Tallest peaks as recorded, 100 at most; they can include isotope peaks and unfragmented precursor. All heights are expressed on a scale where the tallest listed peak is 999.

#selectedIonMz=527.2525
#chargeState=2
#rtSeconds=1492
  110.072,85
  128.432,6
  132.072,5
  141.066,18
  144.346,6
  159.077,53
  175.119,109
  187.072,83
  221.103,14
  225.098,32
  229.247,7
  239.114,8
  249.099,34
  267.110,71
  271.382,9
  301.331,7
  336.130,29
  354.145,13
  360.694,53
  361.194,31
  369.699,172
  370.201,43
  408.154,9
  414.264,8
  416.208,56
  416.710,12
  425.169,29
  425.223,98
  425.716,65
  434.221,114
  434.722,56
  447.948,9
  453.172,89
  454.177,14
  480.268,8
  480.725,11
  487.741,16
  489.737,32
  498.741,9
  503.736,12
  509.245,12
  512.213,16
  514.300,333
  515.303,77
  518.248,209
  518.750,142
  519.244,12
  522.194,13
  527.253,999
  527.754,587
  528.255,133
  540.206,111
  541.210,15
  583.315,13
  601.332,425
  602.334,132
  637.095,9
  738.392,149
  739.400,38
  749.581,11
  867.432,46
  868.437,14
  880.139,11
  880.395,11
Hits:
  GEEHSPLER - 0.99
Chemical formula: C43H68N14O17
Theoretical neutral mass: 1052.4887 Da
Mass error: +1.7 ppm
Matched intensity: 90%
Bond coverage: 6 of 8
Precursor neutral mass: 1052.490 Da
Order taken from the database: P6-E8
Ions assigned: 110.072 imm. H, 159.077 a2, 175.119 y1, 187.072 b2, 225.098 int HS, 239.114 int EH-28, 249.099 int EH-18, 267.110 int EH, 360.694 y6-18(2+), 361.194 y6-18(2+)+i, 369.699 y6(2+), 370.201 y6(2+)+i, 434.221 y7(2+), 434.722 y7(2+)+i, 453.172 b4, 454.177 b4+i, 489.737 y8-18(2+), 498.741 y8(2+), 512.213 a5, 514.300 y4, 515.303 y4+i, 518.248 precursor-18(2+), 518.750 precursor-18(2+)+i, 522.194 b5-18, 527.253 precursor(2+), 527.754 precursor(2+)+i, 528.255 precursor(2+)+2i, 540.206 b5, 541.210 b5+i, 583.315 y5-18, 601.332 y5, 602.334 y5+i, 738.392 y6, 739.400 y6+i, 867.432 y7, 868.437 y7+i

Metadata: The sample originates from Homo sapiens. Protein digestion was performed with trypsin. Fragmentation mode: HCD.